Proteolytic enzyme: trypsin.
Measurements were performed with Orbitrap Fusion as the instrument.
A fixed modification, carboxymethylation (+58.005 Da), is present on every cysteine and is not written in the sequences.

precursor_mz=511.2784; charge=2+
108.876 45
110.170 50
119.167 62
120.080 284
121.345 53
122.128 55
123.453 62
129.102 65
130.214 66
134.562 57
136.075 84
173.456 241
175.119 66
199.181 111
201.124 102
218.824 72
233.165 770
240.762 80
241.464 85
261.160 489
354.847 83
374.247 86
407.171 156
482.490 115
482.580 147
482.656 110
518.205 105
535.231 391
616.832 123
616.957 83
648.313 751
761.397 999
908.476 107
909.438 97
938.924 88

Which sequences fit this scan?
LFIIQACR (confidence 98%)

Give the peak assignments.
| m/z | ion |
|---|---|
| 120.080 | immonium F |
| 175.119 | y1 |
| 233.165 | a2 |
| 261.160 | b2 |
| 374.247 | b3 |
| 407.171 | y3 |
| 518.205 | y4-NH3 |
| 535.231 | y4 |
| 648.313 | y5 |
| 761.397 | y6 |

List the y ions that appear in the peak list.
y1, y3, y4, y5 and y6.